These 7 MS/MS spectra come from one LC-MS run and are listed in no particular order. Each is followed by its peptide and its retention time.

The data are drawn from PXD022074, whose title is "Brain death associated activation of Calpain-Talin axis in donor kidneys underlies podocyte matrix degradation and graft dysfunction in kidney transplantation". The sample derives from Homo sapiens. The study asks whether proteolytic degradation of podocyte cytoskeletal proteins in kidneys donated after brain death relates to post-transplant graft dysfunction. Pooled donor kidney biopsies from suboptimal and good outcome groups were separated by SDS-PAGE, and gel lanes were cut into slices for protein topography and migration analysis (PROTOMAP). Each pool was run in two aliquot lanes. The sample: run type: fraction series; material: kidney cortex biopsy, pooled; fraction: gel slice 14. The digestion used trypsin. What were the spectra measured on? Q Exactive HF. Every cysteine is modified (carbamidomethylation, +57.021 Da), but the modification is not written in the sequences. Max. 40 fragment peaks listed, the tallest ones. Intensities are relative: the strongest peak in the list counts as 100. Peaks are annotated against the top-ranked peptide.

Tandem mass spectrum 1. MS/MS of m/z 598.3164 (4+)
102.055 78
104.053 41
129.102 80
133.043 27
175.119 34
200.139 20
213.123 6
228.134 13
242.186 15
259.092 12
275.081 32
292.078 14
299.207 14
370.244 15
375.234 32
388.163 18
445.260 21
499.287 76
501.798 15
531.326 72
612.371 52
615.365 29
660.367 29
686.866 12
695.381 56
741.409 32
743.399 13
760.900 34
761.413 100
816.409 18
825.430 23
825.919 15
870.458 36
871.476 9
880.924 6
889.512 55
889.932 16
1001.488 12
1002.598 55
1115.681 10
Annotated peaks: {"y7": 761.413, "immonium E": 102.055, "b5": 499.287, "y5": 531.326, "y12²⁺": 695.381, "y9": 1002.598, "y8": 889.512, "b6": 612.371, "immonium M": 104.053, "b8": 870.458, "y13²⁺": 760.900, "y1": 175.119, "int CN": 275.081, "b7": 741.409, "y3": 375.234, "y11²⁺": 615.365, "y6": 660.367, "immonium C(cam)": 133.043, "y14²⁺": 825.430, "y8²⁺": 445.260, "b2": 200.139, "int CNI": 388.163, "y14-H2O²⁺": 816.409, "y15²⁺": 889.932, "int LK": 242.186, "y9²⁺": 501.798, "b4": 370.244, "int MC": 292.078, "b3": 299.207, "int NI": 228.134, "y7-H2O": 743.399, "y12-NH3²⁺": 686.866, "int EE": 259.092, "b9": 1001.488, "y10": 1115.681, "y15-H2O²⁺": 880.924}
Sequence: KAVAEIEEMCNILKTEGVTVR
Confidence in the match: confident, 99%
Retention time: 56.4 min

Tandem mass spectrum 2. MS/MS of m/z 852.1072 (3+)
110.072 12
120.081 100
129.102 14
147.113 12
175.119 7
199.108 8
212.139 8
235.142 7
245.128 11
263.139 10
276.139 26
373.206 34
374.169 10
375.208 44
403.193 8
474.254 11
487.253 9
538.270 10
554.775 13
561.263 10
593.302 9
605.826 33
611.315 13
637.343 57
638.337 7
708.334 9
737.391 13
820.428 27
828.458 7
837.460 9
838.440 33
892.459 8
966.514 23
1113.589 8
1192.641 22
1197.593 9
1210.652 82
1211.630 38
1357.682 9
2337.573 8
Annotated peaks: {"immonium F": 120.081, "y10": 1210.652, "b5": 637.343, "b3": 375.208, "y3": 373.206, "y10²⁺": 605.826, "b2": 276.139, "y8": 966.514, "y10-H2O": 1192.641, "y1-H2O": 129.102, "y5": 611.315, "b10-H2O²⁺": 554.775, "y1": 147.113, "immonium H": 110.072, "y4": 474.254, "int FP": 245.128, "int VY": 263.139, "int PTGFSA": 561.263, "b4": 538.270, "int PFE": 374.169, "int PFEL": 487.253, "b11": 1197.593, "y5-H2O": 593.302, "y9": 1113.589, "b2-CH4SO": 212.139, "b8": 892.459, "int PT": 199.108, "b8-CH4SO": 828.458, "int VY-CO": 235.142}
Sequence: M(+15.99)KVYVPTGFSAFPFELLHTPEK
Confidence in the match: confident, 99%
Retention time: 63.0 min

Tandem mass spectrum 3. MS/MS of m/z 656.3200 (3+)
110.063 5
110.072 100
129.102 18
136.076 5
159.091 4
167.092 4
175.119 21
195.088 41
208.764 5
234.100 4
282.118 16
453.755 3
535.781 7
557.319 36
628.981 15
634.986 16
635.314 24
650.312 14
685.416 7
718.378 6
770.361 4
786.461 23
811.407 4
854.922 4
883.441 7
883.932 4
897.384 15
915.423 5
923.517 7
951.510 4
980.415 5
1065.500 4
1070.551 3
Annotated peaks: {"immonium H": 110.072, "b2": 195.088, "y4": 557.319, "precursor-CH4SO³⁺+i": 635.314, "y6": 786.461, "y1": 175.119, "precursor-CH4SO³⁺": 634.986, "b3": 282.118, "b9": 897.384, "precursor-H2O³⁺": 650.312, "y8²⁺": 535.781, "y5": 685.416, "y7": 923.517, "b10-CH4SO": 980.415, "immonium W": 159.091, "a2": 167.092, "y8": 1070.551, "y7-NH3²⁺": 453.755}
Sequence: HGSWGSGLDM(+15.99)HTKPWVR
Confidence in the match: probable, 90%
Retention time: 37.9 min

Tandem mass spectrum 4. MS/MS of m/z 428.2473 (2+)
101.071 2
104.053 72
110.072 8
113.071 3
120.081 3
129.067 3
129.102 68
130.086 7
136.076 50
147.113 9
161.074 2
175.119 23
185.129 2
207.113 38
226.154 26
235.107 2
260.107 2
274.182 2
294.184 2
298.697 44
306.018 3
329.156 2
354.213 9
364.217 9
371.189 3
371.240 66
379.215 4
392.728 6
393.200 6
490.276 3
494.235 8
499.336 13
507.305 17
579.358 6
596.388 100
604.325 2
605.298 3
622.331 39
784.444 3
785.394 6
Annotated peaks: {"y5": 596.388, "immonium M": 104.053, "y3": 371.240, "y5²⁺": 298.697, "int PK": 226.154, "y1": 175.119, "y4": 499.336, "y3-NH3": 354.213, "y6²⁺": 364.217, "y7²⁺": 392.728, "y5-NH3": 579.358, "b2": 129.067, "y7": 784.444, "a2": 101.071, "b3": 260.107}
Sequence: AGMPKPVR
Confidence in the match: confident, 99%
Retention time: 23.4 min

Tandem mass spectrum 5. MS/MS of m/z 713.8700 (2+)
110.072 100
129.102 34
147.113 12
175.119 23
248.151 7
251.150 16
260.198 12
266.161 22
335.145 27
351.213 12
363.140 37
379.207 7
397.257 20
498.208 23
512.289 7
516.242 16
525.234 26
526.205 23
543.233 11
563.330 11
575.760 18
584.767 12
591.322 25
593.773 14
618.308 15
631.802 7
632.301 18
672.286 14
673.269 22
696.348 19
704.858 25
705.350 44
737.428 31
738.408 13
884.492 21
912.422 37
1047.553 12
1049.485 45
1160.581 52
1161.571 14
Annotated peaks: {"immonium H": 110.072, "precursor-NH3²⁺": 705.350, "b4-NH3": 363.140, "y1-H2O": 129.102, "y6": 737.428, "int PKDHL": 591.322, "precursor-H2O²⁺": 704.858, "b5-NH3": 526.205, "b6-NH3": 673.269, "y7": 884.492, "y3": 397.257, "b11-NH3²⁺": 632.301, "b10-NH3²⁺": 575.760, "int HL": 251.150, "b6-H2O": 672.286, "y1": 147.113, "y2": 260.198, "y8": 1047.553, "b5": 543.233, "b11-H2O²⁺": 631.802, "y4": 512.289}
Sequence: QGGHYFPKDHLK
Confidence in the match: probable, 90%
Retention time: 26.0 min

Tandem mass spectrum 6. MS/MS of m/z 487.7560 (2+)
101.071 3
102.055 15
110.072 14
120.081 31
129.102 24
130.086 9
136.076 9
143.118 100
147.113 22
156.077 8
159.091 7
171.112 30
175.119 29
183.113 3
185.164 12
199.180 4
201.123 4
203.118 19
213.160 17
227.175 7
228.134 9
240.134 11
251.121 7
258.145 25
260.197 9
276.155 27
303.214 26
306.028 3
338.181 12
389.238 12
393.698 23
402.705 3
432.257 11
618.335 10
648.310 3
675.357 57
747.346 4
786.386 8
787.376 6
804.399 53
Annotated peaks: {"a2": 143.118, "y5": 675.357, "y6": 804.399, "b2": 171.112, "y1": 175.119, "y2": 303.214, "int EK": 258.145, "y6-H2O²⁺": 393.698, "immonium E": 102.055, "y5²⁺": 338.181, "int EK-H2O": 240.134, "y3": 432.257, "y4": 618.335, "y6-H2O": 786.386, "immonium W": 159.091, "y6-NH3": 787.376, "y6²⁺": 402.705}
Sequence: GLEGWEKR
Confidence in the match: confident, 99%
Retention time: 29.4 min

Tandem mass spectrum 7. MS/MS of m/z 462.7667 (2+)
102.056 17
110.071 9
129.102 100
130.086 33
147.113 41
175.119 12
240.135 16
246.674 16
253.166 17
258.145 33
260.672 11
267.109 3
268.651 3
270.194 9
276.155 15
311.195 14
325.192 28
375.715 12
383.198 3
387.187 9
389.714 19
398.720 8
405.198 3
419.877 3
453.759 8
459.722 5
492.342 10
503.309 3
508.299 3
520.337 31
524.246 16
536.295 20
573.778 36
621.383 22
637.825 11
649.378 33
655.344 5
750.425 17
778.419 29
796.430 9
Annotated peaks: {"y1-H2O": 129.102, "y1": 147.113, "y1-NH3": 130.086, "b5": 649.378, "y2-H2O": 258.145, "b4": 520.337, "b6": 778.419, "b5²⁺": 325.192, "a5": 621.383, "int RLHE": 536.295, "b6²⁺": 389.714, "immonium E": 102.056, "a6": 750.425, "b2-NH3": 253.166, "y4-H2O": 524.246, "y2": 276.155, "b4²⁺": 260.672, "a4": 492.342, "b2": 270.194, "immonium H": 110.071, "y3-H2O": 387.187, "precursor-H2O²⁺": 453.759, "y5": 655.344, "b4-NH3": 503.309, "y3": 405.198, "int HE": 267.109}
Sequence: LRLHEEK
Confidence in the match: probable, 95%
Retention time: 21.4 min